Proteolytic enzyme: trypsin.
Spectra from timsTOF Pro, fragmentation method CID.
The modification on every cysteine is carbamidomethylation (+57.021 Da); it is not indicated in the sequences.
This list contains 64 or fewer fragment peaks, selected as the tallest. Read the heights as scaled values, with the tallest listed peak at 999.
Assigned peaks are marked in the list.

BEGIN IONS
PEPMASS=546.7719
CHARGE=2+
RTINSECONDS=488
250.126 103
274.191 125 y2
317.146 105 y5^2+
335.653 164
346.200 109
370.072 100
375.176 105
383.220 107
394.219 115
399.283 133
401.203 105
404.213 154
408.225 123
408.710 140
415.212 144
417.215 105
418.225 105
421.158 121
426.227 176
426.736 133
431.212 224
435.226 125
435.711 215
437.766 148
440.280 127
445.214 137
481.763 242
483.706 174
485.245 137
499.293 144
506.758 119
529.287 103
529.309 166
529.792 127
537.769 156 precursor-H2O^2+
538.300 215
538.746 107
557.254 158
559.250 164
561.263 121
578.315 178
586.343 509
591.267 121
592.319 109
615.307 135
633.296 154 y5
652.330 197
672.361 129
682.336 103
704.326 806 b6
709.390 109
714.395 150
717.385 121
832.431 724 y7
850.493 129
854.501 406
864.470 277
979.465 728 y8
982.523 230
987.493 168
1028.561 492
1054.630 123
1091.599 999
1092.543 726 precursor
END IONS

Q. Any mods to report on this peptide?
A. Yes, modified as follows: oxidation on M2.

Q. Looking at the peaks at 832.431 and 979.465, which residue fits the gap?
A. With a residue mass of 147.035, methionine (M) with oxidation matches the gap of 147.034.

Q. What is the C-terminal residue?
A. That is arginine (R).

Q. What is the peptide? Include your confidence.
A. IM(+15.99)KADEDVR
Probability correct: 95%
Runners-up: nothing close

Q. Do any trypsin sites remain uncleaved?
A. 1 skipped, after K3.

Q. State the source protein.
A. Nuclear transcription factor Y subunit C-9 (NFYC9, Q8L4B2), residues 89 to 97; it is shared, with other genes numbering 6.

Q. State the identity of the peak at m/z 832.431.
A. The peak at m/z 832.431 is assigned to y7, which represents the last 7 residues (KADEDVR), charge 1+.